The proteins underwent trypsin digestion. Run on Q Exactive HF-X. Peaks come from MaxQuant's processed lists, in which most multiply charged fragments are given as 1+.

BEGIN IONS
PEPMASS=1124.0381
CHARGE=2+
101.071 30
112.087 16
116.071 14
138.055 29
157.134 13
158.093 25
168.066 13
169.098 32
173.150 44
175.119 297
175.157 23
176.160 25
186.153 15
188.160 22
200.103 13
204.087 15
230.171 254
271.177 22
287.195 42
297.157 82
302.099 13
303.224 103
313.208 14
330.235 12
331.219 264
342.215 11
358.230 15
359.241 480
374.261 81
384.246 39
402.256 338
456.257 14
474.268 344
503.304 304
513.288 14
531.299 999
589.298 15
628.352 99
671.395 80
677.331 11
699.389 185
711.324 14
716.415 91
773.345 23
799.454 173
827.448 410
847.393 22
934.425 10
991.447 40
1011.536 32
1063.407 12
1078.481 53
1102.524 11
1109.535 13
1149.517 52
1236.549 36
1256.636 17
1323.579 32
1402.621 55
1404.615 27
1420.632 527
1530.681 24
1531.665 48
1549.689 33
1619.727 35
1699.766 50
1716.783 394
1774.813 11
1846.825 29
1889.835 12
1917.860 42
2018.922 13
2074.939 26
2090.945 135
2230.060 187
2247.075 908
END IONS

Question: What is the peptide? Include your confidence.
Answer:
1) [+229.1629]-TAEPAQPSSASGSGNSDDAIR	0.99

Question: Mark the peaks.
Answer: 531.299 b3, 2247.075 precursor, 1420.632 y15, 359.241 y3, 827.448 b6, 1716.783 y18, 474.268 y4, 402.256 b2, 503.304 a3, 175.119 y1, 331.219 b1, 230.171 intact tag, 699.389 b5, 799.454 a6, 303.224 a1, 628.352 b4, 297.157 PAQ internal, 374.261 a2, 671.395 a5, 1402.621 y15-H2O, 1078.481 y11, 1149.517 y12, 1699.766 y18-NH3, 1531.665 y16-NH3, 991.447 y10, 384.246 b2-H2O, 1236.549 y13, 1619.727 y17, 169.098 PA internal, 1323.579 y14, 1011.536 b8, 101.071 immonium Q, 158.093 y1-NH3, 1530.681 y16-H2O, 773.345 y7-NH3, 847.393 y8, 271.177 y2-NH3, 1256.636 b11, 112.087 immonium R-NH3, 589.298 y5, 513.288 b3-H2O, 456.257 y4-H2O, 302.099 DDA internal, 200.103 AQ internal, 342.215 y3-NH3, 934.425 y9

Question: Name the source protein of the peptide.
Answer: Homeobox protein cut-like 1 (CUX1, P39880), residues 687 to 707.

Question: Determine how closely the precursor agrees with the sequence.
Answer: That is an error of +0.1 ppm, since the calculated m/z is 1124.0380.

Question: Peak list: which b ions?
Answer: b1, b2, b3, b4, b5, b6, b8 and b11.

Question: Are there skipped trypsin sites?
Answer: No missed cleavages.